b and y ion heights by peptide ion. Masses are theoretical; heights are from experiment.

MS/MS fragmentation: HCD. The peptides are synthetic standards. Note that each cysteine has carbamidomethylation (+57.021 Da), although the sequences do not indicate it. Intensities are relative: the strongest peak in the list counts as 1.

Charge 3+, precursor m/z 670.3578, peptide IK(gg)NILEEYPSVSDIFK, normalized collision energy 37
(147.113, 0.17) <y1>
(294.181, 0.24) <y2>
(356.229, 0.09) <b2>
(407.265, 0.10) <y3>
(413.245, 0.04) <b6^2>
(446.742, 0.31) <y8^2>
(470.272, 0.24) <b3>
(522.292, 0.10) <y4>
(583.356, 0.42) <b4>
(609.324, 0.26) <y5>
(696.440, 0.23) <b5>
(708.393, 0.18) <y6>
(795.425, 0.51) <y7>
(825.483, 0.20) <b6>
(892.477, 1.00) <y8>
(954.525, 0.22) <b7>
(1055.541, 0.07) <y9>

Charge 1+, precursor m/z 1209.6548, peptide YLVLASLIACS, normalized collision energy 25
(266.081, 0.07) <y2>
(277.155, 0.05) <b2>
(337.118, 0.08) <y3>
(376.223, 0.13) <b3>
(450.202, 0.07) <y4>
(489.307, 0.15) <b4>
(560.344, 0.32) <b5>
(563.286, 0.08) <y5>
(647.376, 0.45) <b6>
(650.318, 0.13) <y6>
(721.355, 0.06) <y7>
(760.460, 1.00) <b7>
(834.439, 0.08) <y8>
(873.544, 0.90) <b8>
(944.582, 0.56) <b9>
(1104.612, 0.17) <b10>

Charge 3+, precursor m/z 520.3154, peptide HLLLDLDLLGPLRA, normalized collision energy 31
(228.650, 0.09) <y4^2>
(251.150, 0.05) <b2>
(257.161, 0.03) <y5^2>
(313.703, 0.03) <y6^2>
(353.218, 0.04) <b6^2>
(359.240, 0.02) <y3>
(364.234, 0.04) <b3>
(410.732, 0.03) <b7^2>
(456.293, 0.24) <y4>
(477.318, 0.05) <b4>
(513.314, 1.00) <y5>
(592.345, 0.18) <b5>
(626.398, 0.33) <y6>
(705.429, 0.06) <b6>
(739.482, 0.04) <y7>
(820.456, 0.58) <b7>
(854.509, 0.02) <y8>
(933.540, 0.27) <b8>
(1103.646, 0.01) <b10>

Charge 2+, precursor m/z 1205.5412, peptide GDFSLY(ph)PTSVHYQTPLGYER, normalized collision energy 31
(175.119, 0.16) <y1>
(304.162, 0.07) <y2>
(320.124, 0.06) <b3>
(407.156, 0.20) <b4>
(467.225, 0.04) <y3>
(520.240, 0.09) <b5>
(524.246, 0.26) <y4>
(725.360, 0.05) <y12^2>
(734.383, 0.88) <y6>
(763.270, 0.29) <b6>
(824.410, 1.00) <y14^2>
(835.431, 0.42) <y7>
(945.925, 0.27) <y15^2>
(963.489, 0.34) <y8>
(1002.467, 0.06) <y16^2>
(1045.983, 0.22) <y17^2>
(1119.517, 0.06) <y18^2>
(1126.553, 0.57) <y9>
(1263.612, 0.73) <y10>
(1362.680, 0.17) <y11>
(1449.712, 0.06) <y12>
(1575.652, 0.06) <b13>
(1647.812, 0.68) <y14>

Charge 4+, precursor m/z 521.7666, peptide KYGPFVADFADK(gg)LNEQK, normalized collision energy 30
(147.113, 0.34) <y1>
(275.171, 0.13) <y2>
(292.166, 0.05) <b2>
(297.158, 0.04) <b5^2>
(349.187, 0.13) <b3>
(404.214, 0.09) <y3>
(446.240, 0.24) <b4>
(494.757, 0.10) <y7^2>
(518.257, 0.37) <y4>
(530.275, 0.18) <y8^2>
(593.308, 1.00) <b5>
(603.809, 0.12) <y9^2>
(631.341, 0.30) <y5>
(661.323, 0.12) <y10^2>
(692.377, 0.38) <b6>
(696.841, 0.10) <y11^2>
(873.479, 0.13) <y6>
(878.441, 0.10) <b8>
(988.506, 0.28) <y7>

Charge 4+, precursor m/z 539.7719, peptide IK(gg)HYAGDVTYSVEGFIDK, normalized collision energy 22
(147.113, 0.05) <y1>
(243.134, 0.04) <b5^3>
(262.140, 0.13) <y2>
(354.682, 0.05) <y6^2>
(375.224, 0.05) <y3>
(404.216, 0.17) <y7^2>
(447.732, 0.10) <y8^2>
(450.222, 0.04) <b7^2>
(499.756, 0.19) <b8^2>
(522.292, 0.09) <y4>
(529.264, 0.07) <y9^2>
(550.280, 0.55) <b9^2>
(579.314, 0.61) <y5>
(631.812, 0.33) <b10^2>
(632.316, 0.26) <b16^3>
(675.328, 0.55) <b11^2>
(708.356, 1.00) <y6>
(724.862, 0.13) <b12^2>
(807.425, 0.24) <y7>
(817.894, 0.04) <b14^2>
(891.428, 0.05) <b15^2>
(894.457, 0.29) <y8>
(1057.520, 0.05) <y9>

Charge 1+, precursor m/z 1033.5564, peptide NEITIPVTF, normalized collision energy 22
(244.093, 0.03) <b2>
(267.134, 0.04) <y2>
(357.177, 0.10) <b3>
(458.225, 0.18) <b4>
(463.255, 1.00) <y4>
(571.309, 0.17) <b5>
(576.339, 0.05) <y5>
(668.361, 0.01) <b6>
(677.387, 0.03) <y6>
(767.430, 0.03) <b7>
(868.477, 0.03) <b8>

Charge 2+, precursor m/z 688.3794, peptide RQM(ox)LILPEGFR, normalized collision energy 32
(175.119, 0.52) <y1>
(285.167, 0.06) <b2>
(322.187, 0.02) <y2>
(329.689, 0.02) <b5^2>
(379.209, 1.00) <y3>
(386.231, 0.02) <b6^2>
(432.202, 0.03) <b3>
(545.286, 0.09) <b4>
(601.324, 0.03) <b10^2>
(605.304, 0.21) <y5>
(610.329, 0.01) <y10^2>
(658.370, 0.15) <b5>
(718.388, 0.14) <y6>
(771.455, 0.29) <b6>
(831.472, 0.09) <y7>
(944.556, 0.08) <y8>
(997.550, 0.16) <b8>
(1054.571, 0.06) <b9>
(1091.592, 0.02) <y9>
(1201.640, 0.05) <b10>
(1219.650, 0.06) <y10>

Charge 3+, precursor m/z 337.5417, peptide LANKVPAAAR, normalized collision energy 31
(175.119, 0.16) <y1>
(185.128, 0.07) <b2>
(243.145, 0.24) <y5^2>
(246.156, 0.04) <y2>
(299.171, 0.03) <b3>
(317.193, 0.15) <y3>
(388.230, 0.23) <y4>
(427.266, 0.03) <b4>
(485.283, 1.00) <y5>
(526.335, 0.05) <b5>
(584.352, 0.16) <y6>
(712.446, 0.04) <y7>

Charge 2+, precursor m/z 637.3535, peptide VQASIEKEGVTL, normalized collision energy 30
(132.102, 0.11) <y1>
(228.134, 1.00) <b2>
(233.150, 0.48) <y2>
(299.171, 0.28) <b3>
(386.203, 0.07) <b4>
(499.287, 0.03) <b5>
(571.806, 0.04) <b11^2>
(587.819, 0.04) <y11^2>
(628.330, 0.12) <b6>
(646.377, 0.15) <y6>
(775.420, 0.26) <y7>
(885.468, 0.05) <b8>
(888.504, 0.15) <y8>
(942.489, 0.10) <b9>
(975.536, 0.35) <y9>
(1041.557, 0.16) <b10>
(1046.573, 0.73) <y10>

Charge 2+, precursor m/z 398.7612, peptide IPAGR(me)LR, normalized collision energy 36
(175.119, 0.11) <y1>
(211.144, 0.02) <b2>
(258.174, 0.01) <y4^2>
(288.203, 0.02) <y2>
(293.693, 0.02) <y5^2>
(342.219, 1.00) <y6^2>
(509.319, 0.04) <b5>
(515.341, 0.02) <y4>
(586.378, 0.07) <y5>
(683.431, 0.11) <y6>

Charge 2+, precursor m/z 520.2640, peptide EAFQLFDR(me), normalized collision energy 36
(189.135, 0.53) <y1>
(201.087, 0.26) <b2>
(304.162, 0.18) <y2>
(348.155, 0.03) <b3>
(451.230, 0.71) <y3>
(564.314, 1.00) <y4>
(692.373, 0.43) <y5>
(839.441, 0.26) <y6>
(910.478, 0.04) <y7>

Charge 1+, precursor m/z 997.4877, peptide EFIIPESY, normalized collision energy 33
(182.081, 0.08) <y1>
(269.113, 0.15) <y2>
(277.118, 1.00) <b2>
(390.202, 0.51) <b3>
(398.156, 0.05) <y3>
(495.209, 0.97) <y4>
(503.286, 0.02) <b4>
(608.293, 0.08) <y5>